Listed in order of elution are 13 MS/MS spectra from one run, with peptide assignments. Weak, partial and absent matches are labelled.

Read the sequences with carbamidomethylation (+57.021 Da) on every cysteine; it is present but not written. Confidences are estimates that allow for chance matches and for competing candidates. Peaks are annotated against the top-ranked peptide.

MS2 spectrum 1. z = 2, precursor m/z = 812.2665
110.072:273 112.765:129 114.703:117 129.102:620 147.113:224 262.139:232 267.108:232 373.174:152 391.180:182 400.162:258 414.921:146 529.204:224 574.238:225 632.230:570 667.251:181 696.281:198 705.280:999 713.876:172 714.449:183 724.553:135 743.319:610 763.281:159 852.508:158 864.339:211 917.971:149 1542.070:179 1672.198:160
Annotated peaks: y1 +K (147.113) | y2 +D (262.139) | y3 +E (391.180) | b3 +FDH (400.162) | b4 +E (529.204) | y1-H2O (129.102) | y3-H2O (373.174) | y7-H3PO4 (743.319) | y11-H3PO4^2 (632.230) | prec-H3PO4^2 (763.281) | HE internal (267.108) | H immonium (110.072)
Peptide candidates:
- FDHESS(ph)PGT(ph)DEDK | 65%
- FDHES(ph)SPGT(ph)DEDK | 20%
- FDHES(ph)S(ph)PGTDEDK | 15%
Protein match: Peptidyl-prolyl cis-trans isomerase G (PPIG, Q13427) | Species: Homo sapiens

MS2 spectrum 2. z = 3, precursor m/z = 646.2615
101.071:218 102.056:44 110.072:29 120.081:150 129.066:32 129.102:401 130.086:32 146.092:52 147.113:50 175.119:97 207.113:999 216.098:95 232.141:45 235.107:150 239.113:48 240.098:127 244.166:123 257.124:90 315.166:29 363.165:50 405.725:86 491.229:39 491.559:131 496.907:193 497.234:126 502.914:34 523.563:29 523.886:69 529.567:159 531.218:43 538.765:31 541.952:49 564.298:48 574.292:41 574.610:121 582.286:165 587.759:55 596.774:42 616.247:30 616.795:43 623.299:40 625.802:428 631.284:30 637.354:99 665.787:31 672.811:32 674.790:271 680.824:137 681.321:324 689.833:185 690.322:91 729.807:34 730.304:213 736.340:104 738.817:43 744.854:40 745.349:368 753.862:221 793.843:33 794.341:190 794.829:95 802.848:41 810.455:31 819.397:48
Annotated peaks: y1 +R (175.119) | y2 +G (232.141) | b2 +SF (235.107) | b3 +Q (363.165) | b4 +Q (491.229) | y6-H3PO4 (623.299) | y9-H3PO4^2 (531.218) | y10-H3PO4^2 (587.759) | y12-H3PO4^2 (674.790) | y13-H3PO4^2 (738.817) | y14-H3PO4^2 (802.848) | a2 (207.113) | Q immonium (101.071) | H immonium (110.072) | F immonium (120.081)
Peptide candidates:
- SFQQSSLS(ph)RDS(ph)QGHGR | 95%
Formula: C71H115N27O33P2 | Monoisotopic mass: 1935.7626 Da | Protein match: Matrin-3 (MATR3, P43243) | Species: Homo sapiens

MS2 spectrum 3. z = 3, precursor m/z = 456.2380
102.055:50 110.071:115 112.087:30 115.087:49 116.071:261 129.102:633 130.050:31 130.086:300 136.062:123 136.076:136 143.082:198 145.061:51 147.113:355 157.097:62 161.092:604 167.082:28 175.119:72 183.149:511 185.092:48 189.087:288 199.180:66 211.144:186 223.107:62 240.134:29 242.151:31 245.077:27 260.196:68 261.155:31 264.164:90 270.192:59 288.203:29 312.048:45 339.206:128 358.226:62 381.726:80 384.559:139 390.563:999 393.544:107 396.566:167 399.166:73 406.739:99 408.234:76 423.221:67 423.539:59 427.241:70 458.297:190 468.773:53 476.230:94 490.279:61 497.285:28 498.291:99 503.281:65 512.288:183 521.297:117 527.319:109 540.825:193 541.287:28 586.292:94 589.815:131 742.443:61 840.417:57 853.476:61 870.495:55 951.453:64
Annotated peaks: y1 +K (147.113) | y2 +L (260.196) | y4 +PT (458.297) | y7 +SKS(ph) (840.417) | y9^2 +IQ (541.287) | y10^2 +P (589.815) | y10^3 (393.544) | b2 +TS (189.087) | y1-H2O (129.102) | y1-NH3 (130.086) | y5-H3PO4 (527.319) | y5-H3PO4^2 (264.164) | y7-H3PO4 (742.443) | y8-NH3 (951.453) | y8-NH3^2 (476.230) | y10-H3PO4^2 (540.825) | a2 (161.092)
Peptide candidates:
- TSPIQSKS(ph)PTLK | 98%
Formula: C56H100N15O22P | Monoisotopic mass: 1365.6905 Da | Protein match: Growth arrest-specific protein 2 (GAS2, O43903) | Species: Homo sapiens

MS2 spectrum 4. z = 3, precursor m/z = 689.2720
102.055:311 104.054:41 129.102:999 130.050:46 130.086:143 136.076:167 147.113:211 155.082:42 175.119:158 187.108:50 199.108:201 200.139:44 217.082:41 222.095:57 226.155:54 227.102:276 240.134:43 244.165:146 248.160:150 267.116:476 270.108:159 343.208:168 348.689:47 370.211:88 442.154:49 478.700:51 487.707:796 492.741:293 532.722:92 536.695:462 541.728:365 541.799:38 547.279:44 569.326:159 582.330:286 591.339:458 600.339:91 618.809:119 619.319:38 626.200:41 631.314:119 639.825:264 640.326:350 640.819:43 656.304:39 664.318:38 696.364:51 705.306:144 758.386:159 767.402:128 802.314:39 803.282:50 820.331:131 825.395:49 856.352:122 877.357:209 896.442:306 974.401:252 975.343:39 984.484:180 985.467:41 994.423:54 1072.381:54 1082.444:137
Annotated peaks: y1 +K (147.113) | y2 +T (248.160) | y7 (803.282) | y10 +PGD (1072.381) | y10^2 (536.695) | b2 +AK (200.139) | b10 (994.423) | y1-H2O (129.102) | y1-NH3 (130.086) | y7-H3PO4 (705.306) | y8-H3PO4 (820.331) | y9-H3PO4 (877.357) | y10-H3PO4 (974.401) | y10-H3PO4^2 (487.707) | b8-H3PO4 (696.364) | b8-H3PO4^2 (348.689) | b9-H3PO4 (767.402) | b10-H3PO4 (896.442) | PGD internal (270.108) | PGDGD internal (442.154) | E immonium (102.055)
Peptide candidates:
- AKAGLES(ph)GAEPGDGDS(ph)DTTK | 75%
- AKAGLES(ph)GAEPGDGDSDT(ph)TK | 10%
Protein match: H/ACA ribonucleoprotein complex subunit DKC1 (DKC1, O60832) | Species: Homo sapiens

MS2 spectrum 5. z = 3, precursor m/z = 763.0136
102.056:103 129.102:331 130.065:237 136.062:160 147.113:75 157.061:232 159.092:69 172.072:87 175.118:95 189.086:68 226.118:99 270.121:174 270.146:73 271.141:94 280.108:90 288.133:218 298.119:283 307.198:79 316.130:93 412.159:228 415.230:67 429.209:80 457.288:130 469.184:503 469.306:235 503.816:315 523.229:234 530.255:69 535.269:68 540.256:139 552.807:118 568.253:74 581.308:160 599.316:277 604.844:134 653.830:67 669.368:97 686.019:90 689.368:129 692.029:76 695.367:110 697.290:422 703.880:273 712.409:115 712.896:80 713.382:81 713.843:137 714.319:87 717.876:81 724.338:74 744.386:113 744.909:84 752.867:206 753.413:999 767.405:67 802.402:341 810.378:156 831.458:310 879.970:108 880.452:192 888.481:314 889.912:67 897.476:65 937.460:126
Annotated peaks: y1 +K (147.113) | y4 +PGR (457.288) | y5^2 +R (307.198) | y8^2 +PVK (469.306) | y9^2 +S(ph) (552.807) | y11^2 +SD (653.830) | b2 +EW (316.130) | y1-H2O (129.102) | y9-H3PO4^2 (503.816) | y11-H3PO4^2 (604.844) | y12-H3PO4^2 (669.368) | y13-H3PO4^2 (752.867) | y14-H3PO4^2 (802.402) | y16-H3PO4^2 (880.452) | y17-H3PO4^2 (937.460) | b2-H2O (298.119) | b3-H2O (412.159) | b4-H2O (469.184) | b5-H2O (568.253) | a1 (102.056) | a2 (288.133) | NGV internal (271.141) | W immonium (159.092)
Peptide candidates:
- EWNGVVS(ph)ESDS(ph)PVKRPGRK | 99%
Formula: C91H149N29O36P2 | Monoisotopic mass: 2286.0195 Da | Protein match: DNA ligase 1 (LIG1, P18858) | Species: Homo sapiens

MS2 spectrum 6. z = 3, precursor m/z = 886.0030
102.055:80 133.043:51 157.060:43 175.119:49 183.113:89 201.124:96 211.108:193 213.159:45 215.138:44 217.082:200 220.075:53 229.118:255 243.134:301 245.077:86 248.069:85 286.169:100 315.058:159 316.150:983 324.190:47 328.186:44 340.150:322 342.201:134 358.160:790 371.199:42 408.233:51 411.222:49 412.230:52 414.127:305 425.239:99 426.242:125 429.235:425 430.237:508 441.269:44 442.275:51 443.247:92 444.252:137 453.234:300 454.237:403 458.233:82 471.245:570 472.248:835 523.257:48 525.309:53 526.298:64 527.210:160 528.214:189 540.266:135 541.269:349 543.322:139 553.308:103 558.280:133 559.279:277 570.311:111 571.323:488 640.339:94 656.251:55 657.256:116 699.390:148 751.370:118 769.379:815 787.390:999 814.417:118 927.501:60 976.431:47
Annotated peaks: y1 +R (175.119) | y6^2 (286.169) | y8 +GA (699.390) | y9 +D (814.417) | y10 +L (927.501) | b2 +CS (248.069) | a1 (133.043) | a2 (220.075) | E immonium (102.055)
Peptide candidates:
- CSSS(ph)SGGGS(ph)SGDEDGLELDGAPGGGKR | 5%
- CSSS(ph)S(ph)GGGSSGDEDGLELDGAPGGGKR | 5%
- CSSS(ph)SGGGSS(ph)GDEDGLELDGAPGGGKR | 5%
- CSS(ph)SSGGGS(ph)SGDEDGLELDGAPGGGKR | 5%
- anything else | 80%

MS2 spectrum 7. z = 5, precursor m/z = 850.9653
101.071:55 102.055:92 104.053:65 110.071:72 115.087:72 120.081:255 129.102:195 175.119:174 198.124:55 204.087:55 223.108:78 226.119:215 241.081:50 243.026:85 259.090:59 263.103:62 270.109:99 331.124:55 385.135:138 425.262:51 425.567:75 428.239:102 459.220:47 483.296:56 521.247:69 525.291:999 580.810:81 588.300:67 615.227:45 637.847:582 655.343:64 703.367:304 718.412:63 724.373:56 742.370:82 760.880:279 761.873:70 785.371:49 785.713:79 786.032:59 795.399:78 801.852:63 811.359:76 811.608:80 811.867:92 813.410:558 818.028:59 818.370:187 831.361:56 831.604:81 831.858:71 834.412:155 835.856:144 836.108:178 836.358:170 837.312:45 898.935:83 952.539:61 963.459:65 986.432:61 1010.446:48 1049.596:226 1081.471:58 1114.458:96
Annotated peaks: y1 +R (175.119) | y3 +LH (425.262) | y6 +GHV (718.412) | y7^2 +H (428.239) | y9^2 +PP (525.291) | y11^2 +PQ (637.847) | y11^3 (425.567) | y12^2 +M (703.367) | y13^2 +D (760.880) | y14^2 +F (834.412) | y15^2 +E (898.935) | y16^2 +E (963.459) | y28^3 (1114.458) | b4 (331.124) | b5 +K (459.220) | b7 +PV (655.343) | b8 +S (742.370) | b9 +A (813.410) | y10-NH3^2 (580.810) | b9-H2O (795.399) | prec-H3PO4^5 (831.361) | PQ-CO internal (198.124) | PQ internal (226.119) | FD internal (263.103) | PGD internal (270.109) | PGDD internal (385.135) | PGDDTE internal (615.227) | Q immonium (101.071) | E immonium (102.055) | M immonium (104.053) | H immonium (110.071) | F immonium (120.081)
Peptide candidates:
- GSGEKPVSAPGDDTES(ph)LHS(ph)QGEEEFDMPQPPHGHVLHR | 40%
- GSGEKPVSAPGDDT(ph)ESLHS(ph)QGEEEFDMPQPPHGHVLHR | 25%
- GSGEKPVSAPGDDT(ph)ES(ph)LHSQGEEEFDMPQPPHGHVLHR | 20%
Protein match: TP53-binding protein 1 (TP53BP1, Q12888) | Species: Homo sapiens

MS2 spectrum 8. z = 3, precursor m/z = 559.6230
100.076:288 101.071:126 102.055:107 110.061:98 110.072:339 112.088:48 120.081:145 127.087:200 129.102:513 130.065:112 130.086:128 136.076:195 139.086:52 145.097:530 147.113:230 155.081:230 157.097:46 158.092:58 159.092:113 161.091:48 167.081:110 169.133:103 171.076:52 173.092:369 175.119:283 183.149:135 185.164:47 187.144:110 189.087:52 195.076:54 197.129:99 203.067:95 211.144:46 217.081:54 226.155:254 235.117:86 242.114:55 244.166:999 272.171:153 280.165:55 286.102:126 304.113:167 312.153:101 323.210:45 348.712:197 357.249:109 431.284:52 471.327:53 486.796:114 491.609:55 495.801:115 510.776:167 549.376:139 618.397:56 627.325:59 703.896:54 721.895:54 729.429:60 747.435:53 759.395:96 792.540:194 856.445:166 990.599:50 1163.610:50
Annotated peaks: y1 +K (147.113) | y2 +P (244.166) | y3 +I (357.249) | y7 (792.540) | b2 +AT (173.092) | y1-H2O (129.102) | y1-NH3 (130.086) | y2-H2O (226.155) | y8-H3PO4^2 (431.284) | y9-H3PO4 (990.599) | y9-H3PO4^2 (495.801) | y13-H3PO4^2 (703.896) | b2-H2O (155.081) | b3-H2O (242.114) | a2 (145.097) | TSD-H2O internal (286.102) | TSD internal (304.113) | PPK internal (323.210) | PPKII internal (549.376) | E immonium (102.055)
Peptide candidates:
- ATSDTLES(ph)PPKIIPK | 99%
Formula: C71H122N17O27P | Monoisotopic mass: 1675.8434 Da | Protein match: Ubiquitin carboxyl-terminal hydrolase 1 (USP1, O94782) | Species: Homo sapiens

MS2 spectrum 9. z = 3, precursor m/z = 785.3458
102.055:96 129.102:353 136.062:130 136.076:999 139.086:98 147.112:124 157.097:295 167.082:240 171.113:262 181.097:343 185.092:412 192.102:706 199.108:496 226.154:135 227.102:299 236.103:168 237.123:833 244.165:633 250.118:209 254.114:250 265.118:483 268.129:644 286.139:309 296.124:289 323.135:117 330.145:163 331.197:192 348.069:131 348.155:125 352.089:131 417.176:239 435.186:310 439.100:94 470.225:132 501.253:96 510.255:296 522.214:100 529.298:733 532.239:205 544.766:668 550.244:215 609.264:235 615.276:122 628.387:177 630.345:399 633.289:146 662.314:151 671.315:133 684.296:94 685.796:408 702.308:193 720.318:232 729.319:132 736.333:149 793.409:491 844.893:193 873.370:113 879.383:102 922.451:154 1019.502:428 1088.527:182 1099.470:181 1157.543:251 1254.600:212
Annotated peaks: y1 +K (147.112) | y2 +P (244.165) | y3 +S (331.197) | y5 +PT (529.298) | y6 +T (630.345) | y7 +Y (793.409) | y8 +E (922.451) | y9 +P (1019.502) | y9^2 (510.255) | y12^2 +PSS(ph) (685.796) | y13^2 +S (729.319) | b2 +YT (265.118) | y1-H2O (129.102) | y2-H2O (226.154) | y3-H2O^2 (157.097) | y9-H2O^2 (501.253) | y10-H3PO4 (1088.527) | y10-H3PO4^2 (544.766) | b5-H2O (532.239) | b8-H2O (879.383) | a2 (237.123) | SP-H2O internal (167.082) | TP-CO internal (171.113) | TP-H2O internal (181.097) | SP internal (185.092) | TP internal (199.108) | PE internal (227.102) | PTS-H2O internal (268.129) | PTS internal (286.139) | PSY-H2O internal (330.145) | PSY internal (348.155) | PSS(ph) internal (352.089) | SPSY internal (435.186) | PTSPS internal (470.225) | PTSPSY internal (633.289) | E immonium (102.055) | Y immonium (136.076)
Peptide candidates:
- YTPTSPSYSPSS(ph)PEYTPTSPK | 95%
Formula: C102H149N22O40P | Monoisotopic mass: 2353.0039 Da | Protein match: DNA-directed RNA polymerase II subunit RPB1 (POLR2A, P24928) | Species: Homo sapiens

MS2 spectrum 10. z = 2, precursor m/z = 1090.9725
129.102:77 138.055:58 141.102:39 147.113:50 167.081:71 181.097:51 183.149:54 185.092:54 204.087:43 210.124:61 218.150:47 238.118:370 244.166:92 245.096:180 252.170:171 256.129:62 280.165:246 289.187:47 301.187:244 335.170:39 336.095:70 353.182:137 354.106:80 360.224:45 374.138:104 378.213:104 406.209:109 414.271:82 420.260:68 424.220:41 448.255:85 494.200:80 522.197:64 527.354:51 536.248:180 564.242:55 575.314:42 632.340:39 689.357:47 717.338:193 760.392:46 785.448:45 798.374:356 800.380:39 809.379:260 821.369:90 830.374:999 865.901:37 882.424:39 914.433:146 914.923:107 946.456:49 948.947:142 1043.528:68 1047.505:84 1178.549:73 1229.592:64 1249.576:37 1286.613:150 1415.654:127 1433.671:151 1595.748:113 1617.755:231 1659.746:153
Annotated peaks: y1 +K (147.113) | y2 +P (244.166) | y3 +G (301.187) | y4 +L (414.271) | y5 +L (527.354) | y7 +EE (785.448) | y9 +EE (1043.528) | y11 +GE (1229.592) | y12 +G (1286.613) | y13 +E (1415.654) | y15 +PM(ox) (1659.746) | y15^2 (830.374) | y16^2 +A (865.901) | b3 +VSS(ph) (354.106) | b5 +PA (522.197) | y1-H2O (129.102) | y15-CH4SO (1595.748) | y15-CH4SO^2 (798.374) | y15-H2O^2 (821.369) | b3-H3PO4 (256.129) | b3-H2O (336.095) | b4-H3PO4 (353.182) | b5-H3PO4 (424.220) | a5 (494.200) | PM(ox) internal (245.096) | PM(ox)E internal (374.138)
Peptide candidates:
- VSS(ph)PAPM(ox)EGGEEEEELLGPK | 90%
- VS(ph)SPAPM(ox)EGGEEEEELLGPK | 5%
Formula: C88H142N21O39PS | Monoisotopic mass: 2179.9232 Da | Protein match: AT-rich interactive domain-containing protein 1A (ARID1A, O14497) | Species: Homo sapiens

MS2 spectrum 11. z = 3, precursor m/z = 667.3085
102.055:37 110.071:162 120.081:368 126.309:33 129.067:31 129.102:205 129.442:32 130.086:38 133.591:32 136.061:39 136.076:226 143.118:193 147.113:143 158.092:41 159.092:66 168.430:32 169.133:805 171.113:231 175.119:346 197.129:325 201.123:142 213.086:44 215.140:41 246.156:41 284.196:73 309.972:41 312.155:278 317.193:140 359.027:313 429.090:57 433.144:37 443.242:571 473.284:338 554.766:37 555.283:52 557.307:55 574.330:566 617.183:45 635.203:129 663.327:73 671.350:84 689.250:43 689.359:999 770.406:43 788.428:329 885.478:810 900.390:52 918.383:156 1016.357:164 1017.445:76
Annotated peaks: y1 +R (175.119) | y2 +A (246.156) | y3 +A (317.193) | y5 +GV (473.284) | y6 +T (574.330) | y7 +D (689.359) | y8 +V (788.428) | y9 +P (885.478) | y9^2 (443.242) | b2 +GL (171.113) | b3 +L (284.196) | b9 (1016.357) | y1-NH3 (158.092) | y6-NH3 (557.307) | y7-H2O (671.350) | b6-H3PO4 (555.283) | b9-H3PO4 (918.383) | b10-H3PO4 (1017.445) | a2 (143.118) | VP-CO internal (169.133) | VP internal (197.129) | LS internal (201.123) | DVP internal (312.155)
Peptide candidates:
- GLLSDS(ph)M(ox)TDVPVDTGVAAR | 50%
- GLLS(ph)DSM(ox)TDVPVDTGVAAR | 35%
- GLLSDSM(ox)T(ph)DVPVDTGVAAR | 10%
Protein match: Tumor protein D54 (TPD52L2, O43399) | Species: Homo sapiens

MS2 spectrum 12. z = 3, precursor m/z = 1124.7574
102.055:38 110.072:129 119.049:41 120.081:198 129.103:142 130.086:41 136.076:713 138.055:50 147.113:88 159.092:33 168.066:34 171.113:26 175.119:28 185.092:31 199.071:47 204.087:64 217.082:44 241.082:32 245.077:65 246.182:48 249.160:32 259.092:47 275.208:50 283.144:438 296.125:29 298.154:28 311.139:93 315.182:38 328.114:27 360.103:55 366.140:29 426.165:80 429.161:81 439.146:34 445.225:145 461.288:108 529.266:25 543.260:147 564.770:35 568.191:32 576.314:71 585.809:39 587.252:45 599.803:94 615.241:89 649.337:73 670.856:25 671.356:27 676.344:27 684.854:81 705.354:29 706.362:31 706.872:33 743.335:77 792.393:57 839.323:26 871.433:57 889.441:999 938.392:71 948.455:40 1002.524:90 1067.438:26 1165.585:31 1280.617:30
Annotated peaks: y1 +K (147.113) | y2 +K (275.208) | y3 +W (461.288) | y4 +D (576.314) | y5 +E (705.354) | y6 +S (792.393) | y7 +P (889.441) | y7^2 (445.225) | y8 +I (1002.524) | y9 +Y (1165.585) | y10 +D (1280.617) | b2 +YF (311.139) | b3 +D (426.165) | y1-H2O (129.103) | y1-NH3 (130.086) | y7-H2O (871.433) | b7-H3PO4 (839.323) | b8-H3PO4 (938.392) | b9-H3PO4 (1067.438) | a2 (283.144) | PS internal (185.092) | DT-H2O internal (199.071) | DT internal (217.082) | EE-H2O internal (241.082) | ED internal (245.077) | EE internal (259.092) | WK internal (315.182) | DED internal (360.103) | PSED internal (429.161) | PSEDW internal (615.241) | PSEDWK internal (743.335) | E immonium (102.055) | F immonium (120.081) | Y immonium (136.076) | W immonium (159.092)
Peptide candidates:
- YFDTNS(ph)EVEEES(ph)EEDEDYIPSEDWKK | 65%
- YFDT(ph)NSEVEEES(ph)EEDEDYIPSEDWKK | 30%
Protein match: Mesoderm induction early response protein 1 (MIER1, Q8N108) | Species: Homo sapiens

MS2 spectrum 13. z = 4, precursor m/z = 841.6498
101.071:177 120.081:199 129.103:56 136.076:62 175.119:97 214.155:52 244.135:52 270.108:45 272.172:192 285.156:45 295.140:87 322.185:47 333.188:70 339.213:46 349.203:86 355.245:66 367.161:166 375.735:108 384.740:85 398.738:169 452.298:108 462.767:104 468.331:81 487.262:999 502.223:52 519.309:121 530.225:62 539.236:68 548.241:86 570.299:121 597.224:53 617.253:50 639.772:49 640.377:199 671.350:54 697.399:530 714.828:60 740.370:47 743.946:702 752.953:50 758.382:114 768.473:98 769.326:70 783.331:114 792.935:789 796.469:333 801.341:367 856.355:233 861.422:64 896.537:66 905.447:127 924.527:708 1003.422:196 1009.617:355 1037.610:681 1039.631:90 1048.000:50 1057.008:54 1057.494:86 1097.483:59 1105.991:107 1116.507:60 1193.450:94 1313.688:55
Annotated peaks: y1 +R (175.119) | y3 +GT (333.188) | y5 +PG (487.262) | y5^2 (244.135) | y7 +TT(ph) (769.326) | y8 +S (856.355) | y9 +F (1003.422) | y10 +L (1116.507) | y14^2 (714.828) | b3 +RVV (355.245) | b4 +L (468.331) | b6 +GD (640.377) | b7 +G (697.399) | b7^2 (349.203) | b8 +V (796.469) | b8^2 (398.738) | b9 +Q (924.527) | b9^2 (462.767) | b10 +L (1037.610) | b10^2 (519.309) | y6-H3PO4 (570.299) | y7-H3PO4 (671.350) | y8-H3PO4 (758.382) | y9-H3PO4 (905.447) | b2-NH3^2 (120.081) | a8 (768.473) | a9 (896.537) | a10 (1009.617) | PGD internal (270.108) | GVQ internal (285.156) | PPGD internal (367.161) | PPGDY internal (530.225) | PPGDYS internal (617.253) | Q immonium (101.071) | Y immonium (136.076)
Peptide candidates:
- RVVLGDGVQLPPGDYSTT(ph)PGGTLFSTT(ph)PGGTR | 40%
- RVVLGDGVQLPPGDYS(ph)TTPGGTLFSTT(ph)PGGTR | 25%
- RVVLGDGVQLPPGDY(ph)STTPGGTLFSTT(ph)PGGTR | 15%
- RVVLGDGVQLPPGDYST(ph)TPGGTLFSTT(ph)PGGTR | 10%
Protein match: Eukaryotic translation initiation factor 4E-binding protein 1 (EIF4EBP1, Q13541) | Species: Homo sapiens

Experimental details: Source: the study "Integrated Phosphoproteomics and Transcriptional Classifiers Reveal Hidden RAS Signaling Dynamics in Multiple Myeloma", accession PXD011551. Species sampled: Homo sapiens. Recorded for this sample: health: multiple myeloma; strain: MM.1S; extract: phosphopeptide enrichment (Fe3+-IMAC). Proteolysis was carried out with trypsin. Mass spectrometer: Q Exactive Plus. Fragmentation method: HCD.